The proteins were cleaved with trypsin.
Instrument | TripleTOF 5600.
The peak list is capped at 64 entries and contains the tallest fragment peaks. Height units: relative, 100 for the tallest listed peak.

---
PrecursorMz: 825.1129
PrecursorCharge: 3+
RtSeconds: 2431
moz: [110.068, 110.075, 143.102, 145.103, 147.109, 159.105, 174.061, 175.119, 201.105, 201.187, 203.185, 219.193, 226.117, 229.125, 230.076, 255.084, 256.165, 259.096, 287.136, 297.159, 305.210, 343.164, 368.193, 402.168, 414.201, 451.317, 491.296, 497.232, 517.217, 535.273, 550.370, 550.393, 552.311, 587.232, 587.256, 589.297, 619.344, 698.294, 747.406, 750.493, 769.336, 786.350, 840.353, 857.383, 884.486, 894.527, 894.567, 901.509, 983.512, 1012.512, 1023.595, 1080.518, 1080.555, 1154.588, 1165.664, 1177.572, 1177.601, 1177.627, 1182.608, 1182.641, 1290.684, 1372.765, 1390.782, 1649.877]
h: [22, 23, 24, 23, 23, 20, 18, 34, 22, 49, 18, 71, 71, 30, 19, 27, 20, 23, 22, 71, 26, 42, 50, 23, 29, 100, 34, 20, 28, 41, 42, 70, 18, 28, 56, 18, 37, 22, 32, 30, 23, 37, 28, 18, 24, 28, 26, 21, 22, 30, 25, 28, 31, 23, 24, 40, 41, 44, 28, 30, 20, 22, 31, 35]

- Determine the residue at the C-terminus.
  The residue is lysine (K).

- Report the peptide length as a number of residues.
  The peptide has 21 residues.

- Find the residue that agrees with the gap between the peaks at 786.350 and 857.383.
  The peaks are 71.033 apart, matching alanine (A) with residue mass 71.037.

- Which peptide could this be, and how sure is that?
  [+42.0106]-MLDNAQAAILPQAAESGTVVK[+304.2054] (confidence 99%)

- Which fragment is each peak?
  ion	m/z
b1	174.061
internal AAI	256.165
internal PQAA	368.193
b3	402.168
internal LDNA	414.201
y1	451.317
internal PQAAE	497.232
y2	550.393
b5	587.256
b6-NH3	698.294
y4	750.493
b7	786.350
b8-NH3	840.353
b8	857.383
y6	894.567
y7	1023.595
y9	1165.664
y11-H2O	1372.765
y11	1390.782